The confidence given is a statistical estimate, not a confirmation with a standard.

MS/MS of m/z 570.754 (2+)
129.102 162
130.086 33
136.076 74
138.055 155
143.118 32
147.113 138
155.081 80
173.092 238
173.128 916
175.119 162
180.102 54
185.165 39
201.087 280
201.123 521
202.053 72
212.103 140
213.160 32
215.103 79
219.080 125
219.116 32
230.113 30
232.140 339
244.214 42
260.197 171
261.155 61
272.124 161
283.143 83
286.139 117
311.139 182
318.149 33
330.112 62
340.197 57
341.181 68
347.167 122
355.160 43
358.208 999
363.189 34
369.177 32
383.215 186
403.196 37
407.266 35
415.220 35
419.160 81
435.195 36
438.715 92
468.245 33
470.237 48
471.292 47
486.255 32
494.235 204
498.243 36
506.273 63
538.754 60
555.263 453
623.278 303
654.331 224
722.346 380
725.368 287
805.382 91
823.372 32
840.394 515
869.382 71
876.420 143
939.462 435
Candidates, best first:
  AEAM(ox)VEFN(deam)GR	0.99
Mods: oxidation on M4 and deamidation on N8; Bonds covered: 8 of 9; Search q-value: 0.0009; Observed mass: 1139.493 Da
Peak annotations: 175.119: y(1) +R | 232.140: y(2) +G | 347.167: y(3) +N(deam) | 494.235: y(4) +F | 623.278: y(5) +E | 722.346: y(6) +V | 869.382: y(7) +M(ox) | 435.195: y(7)^2 | 201.087: b(2) +AE | 272.124: b(3) +A | 419.160: b(4) +M(ox) | 805.382: y(7)-CH4SO | 403.196: y(7)-CH4SO^2 | 876.420: y(8)-CH4SO | 355.160: b(4)-CH4SO | 173.092: a(2) | 538.754: precursor-CH4SO^2 | 318.149: internal-AM(ox)V

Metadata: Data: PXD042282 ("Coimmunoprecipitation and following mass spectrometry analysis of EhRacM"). The biological material was derived from Entamoeba histolytica HM-1:IMSS. Sample conditions: strain: HM-1:IMSS; material: trophozoites; genotype: empty vector (pEhEx-HA mock); treatment: DSP crosslinking; medium: BIS medium; extract: anti-HA co-immunoprecipitation eluate. Cleaved with trypsin. Mass spectrometer: Orbitrap Fusion Lumos.